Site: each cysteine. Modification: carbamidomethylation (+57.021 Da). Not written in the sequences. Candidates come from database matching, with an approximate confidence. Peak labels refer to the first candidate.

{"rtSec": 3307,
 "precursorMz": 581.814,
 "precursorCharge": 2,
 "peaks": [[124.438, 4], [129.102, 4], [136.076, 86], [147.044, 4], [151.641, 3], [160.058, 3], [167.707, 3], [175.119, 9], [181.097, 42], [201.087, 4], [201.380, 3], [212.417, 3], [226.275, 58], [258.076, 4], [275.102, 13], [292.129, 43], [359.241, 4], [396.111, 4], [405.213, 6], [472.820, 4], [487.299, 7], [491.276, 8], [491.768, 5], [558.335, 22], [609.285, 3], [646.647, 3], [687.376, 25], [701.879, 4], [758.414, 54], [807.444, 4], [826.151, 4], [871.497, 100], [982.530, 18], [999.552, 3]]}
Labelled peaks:
m/z 175.119: y1 +R
m/z 359.241: y3 +IA
m/z 487.299: y4 +Q
m/z 558.335: y5 +A
m/z 687.376: y6 +E
m/z 758.414: y7 +A
m/z 871.497: y8 +L
m/z 999.552: y9 +Q
m/z 292.129: b2 +YQ
m/z 405.213: b3 +L
m/z 982.530: y9-NH3
m/z 491.276: y9-H2O²⁺
m/z 491.768: y9-NH3²⁺
m/z 275.102: b2-NH3
m/z 201.087: internal AE
m/z 136.076: imm(Y)
Top hit: YQLAEAQIAR
ID confidence: 0.99
Modified residues: none | Calculated mass: 1161.6142 Da | Explained intensity: 72% | Cleavages seen: 8 of 9 | Measured neutral mass: 1161.613 Da

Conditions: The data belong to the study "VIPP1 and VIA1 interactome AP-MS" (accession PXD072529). The study's record names Synechocystis sp. PCC 6803 and Chlamydomonas reinhardtii. Sample conditions: extract: co-immunoprecipitation eluate, in-gel trypsin digest. Proteolysis: trypsin. Frag. method: HCD.